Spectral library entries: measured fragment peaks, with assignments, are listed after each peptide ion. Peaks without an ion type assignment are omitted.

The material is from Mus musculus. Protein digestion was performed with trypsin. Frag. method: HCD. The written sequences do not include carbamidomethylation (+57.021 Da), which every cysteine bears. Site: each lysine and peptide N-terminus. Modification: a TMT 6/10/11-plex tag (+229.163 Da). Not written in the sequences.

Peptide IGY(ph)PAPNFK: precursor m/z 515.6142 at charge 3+
mass=120.081, intensity=510, label=immonium F;
mass=136.075, intensity=211, label=immonium Y;
mass=184.107, intensity=122, label=internal PN-CO;
mass=212.102, intensity=456, label=internal PN;
mass=216.041, intensity=126, label=immonium Y(ph);
mass=230.169, intensity=625, label=intact tag;
mass=315.257, intensity=107, label=a1;
mass=343.252, intensity=248, label=b1;
mass=359.209, intensity=386, label=y4-NH3 2+;
mass=367.723, intensity=99, label=y4 2+;
mass=376.274, intensity=468, label=y1;
mass=400.275, intensity=438, label=b2;
mass=523.342, intensity=736, label=y2;
mass=615.308, intensity=247, label=a3;
mass=620.357, intensity=450, label=y3-NH3;
mass=637.384, intensity=641, label=y3;
mass=643.302, intensity=1000, label=b3;
mass=734.436, intensity=84, label=y4;
mass=740.353, intensity=87, label=b4;
mass=783.395, intensity=645, label=a5;
mass=811.391, intensity=479, label=b5
Assignment confidence: 99%

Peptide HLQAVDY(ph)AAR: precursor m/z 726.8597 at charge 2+
mass=110.071, intensity=510, label=immonium H;
mass=112.087, intensity=158, label=immonium R-NH3;
mass=136.075, intensity=336, label=immonium Y;
mass=175.118, intensity=656, label=y1;
mass=230.169, intensity=1000, label=intact tag;
mass=339.233, intensity=135, label=a1;
mass=367.227, intensity=638, label=b1;
mass=447.255, intensity=157, label=b6 2+;
mass=480.311, intensity=373, label=b2;
mass=560.220, intensity=512, label=y4;
mass=608.367, intensity=140, label=b3;
mass=677.870, intensity=153, label=prec-H3PO4 2+;
mass=679.406, intensity=213, label=b4;
mass=717.853, intensity=163, label=prec-H2O 2+;
mass=778.472, intensity=144, label=b5;
mass=845.350, intensity=377, label=y7;
mass=893.497, intensity=452, label=b6;
mass=956.381, intensity=165, label=y8-NH3;
mass=1086.484, intensity=203, label=y9
Assignment confidence: 99%

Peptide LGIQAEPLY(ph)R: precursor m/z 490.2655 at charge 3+
mass=101.071, intensity=210, label=immonium Q;
mass=102.055, intensity=286, label=immonium E;
mass=136.076, intensity=55, label=immonium Y;
mass=175.119, intensity=242, label=y1;
mass=183.149, intensity=105, label=internal PL-CO;
mass=211.144, intensity=76, label=internal PL;
mass=216.042, intensity=96, label=immonium Y(ph);
mass=230.170, intensity=291, label=intact tag;
mass=343.254, intensity=84, label=b1;
mass=400.275, intensity=751, label=b2;
mass=418.147, intensity=85, label=y2;
mass=485.364, intensity=241, label=a3;
mass=513.359, intensity=594, label=b3;
mass=531.233, intensity=211, label=y3;
mass=628.284, intensity=1000, label=y4;
mass=641.419, intensity=514, label=b4;
mass=712.454, intensity=71, label=b5
Assignment confidence: 99%

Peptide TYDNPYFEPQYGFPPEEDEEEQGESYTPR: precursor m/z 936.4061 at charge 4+
mass=101.071, intensity=131, label=immonium Q;
mass=102.055, intensity=213, label=immonium E;
mass=112.087, intensity=32, label=immonium R-NH3;
mass=120.081, intensity=456, label=immonium F;
mass=136.075, intensity=266, label=immonium Y;
mass=175.118, intensity=188, label=y1;
mass=187.071, intensity=63, label=internal GE;
mass=195.112, intensity=73, label=internal PP;
mass=198.123, intensity=112, label=internal PQ-CO;
mass=199.107, intensity=57, label=internal TP;
mass=226.118, intensity=541, label=internal PQ;
mass=227.102, intensity=100, label=internal EP;
mass=230.169, intensity=114, label=intact tag;
mass=233.127, intensity=73, label=internal PY-CO;
mass=241.081, intensity=69, label=internal EE-H2O;
mass=245.076, intensity=75, label=internal ED;
mass=251.102, intensity=24, label=internal SY;
mass=255.144, intensity=145, label=y2-NH3;
mass=259.092, intensity=30, label=internal EE;
mass=261.122, intensity=26, label=internal PY;
mass=272.171, intensity=394, label=y2;
mass=277.117, intensity=65, label=internal FE;
mass=279.097, intensity=52, label=internal YD;
mass=324.154, intensity=101, label=internal PPE;
mass=331.217, intensity=30, label=b1;
mass=356.143, intensity=75, label=internal PEE;
mass=373.218, intensity=225, label=y3;
mass=374.118, intensity=25, label=internal EED;
mass=389.181, intensity=141, label=internal PQY;
mass=446.202, intensity=92, label=internal PQYG;
mass=453.194, intensity=114, label=internal PPEE;
mass=471.171, intensity=82, label=internal PEED;
mass=494.280, intensity=66, label=b2;
mass=536.283, intensity=95, label=y4;
mass=568.223, intensity=236, label=internal PPEED;
mass=593.267, intensity=101, label=internal PQYGF;
mass=609.305, intensity=380, label=b3;
mass=623.313, intensity=270, label=y5;
mass=697.268, intensity=122, label=internal PPEEDE;
mass=706.322, intensity=26, label=b4-NH3;
mass=723.348, intensity=1000, label=b4;
mass=752.352, intensity=86, label=y6;
mass=809.375, intensity=439, label=y7;
mass=820.400, intensity=95, label=b5;
mass=920.406, intensity=68, label=y8-NH3;
mass=946.389, intensity=206, label=y16 2+;
mass=955.464, intensity=164, label=a6;
mass=966.431, intensity=30, label=b6-NH3;
mass=983.463, intensity=409, label=b6;
mass=1066.476, intensity=168, label=y9;
mass=1102.540, intensity=104, label=a7;
mass=1130.531, intensity=272, label=b7;
mass=1195.507, intensity=52, label=y10;
mass=1231.575, intensity=58, label=a8;
mass=1259.572, intensity=543, label=b8;
mass=1324.549, intensity=54, label=y11;
mass=1439.574, intensity=63, label=y12;
mass=1794.711, intensity=62, label=y15;
mass=1891.759, intensity=74, label=y16
Assignment confidence: 99%

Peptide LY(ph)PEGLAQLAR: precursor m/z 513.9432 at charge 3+
mass=136.075, intensity=102, label=immonium Y;
mass=143.118, intensity=228, label=internal GL-CO;
mass=158.092, intensity=116, label=y1-NH3;
mass=171.112, intensity=58, label=internal GL;
mass=175.119, intensity=337, label=y1;
mass=200.103, intensity=233, label=internal AQ;
mass=216.042, intensity=151, label=immonium Y(ph);
mass=227.102, intensity=160, label=internal PE;
mass=229.129, intensity=40, label=y2-NH3;
mass=230.170, intensity=361, label=intact tag;
mass=246.155, intensity=120, label=y2;
mass=315.258, intensity=164, label=a1;
mass=343.253, intensity=460, label=b1;
mass=359.239, intensity=226, label=y3;
mass=469.287, intensity=33, label=y4-H2O;
mass=470.271, intensity=111, label=y4-NH3;
mass=487.299, intensity=229, label=y4;
mass=558.292, intensity=71, label=a2;
mass=558.335, intensity=636, label=y5;
mass=586.284, intensity=1000, label=b2;
mass=671.419, intensity=50, label=y6;
mass=728.435, intensity=156, label=y7;
mass=784.383, intensity=117, label=a4;
mass=812.377, intensity=142, label=b4;
mass=851.389, intensity=45, label=b5-H2O;
mass=869.402, intensity=427, label=b5
Assignment confidence: 99%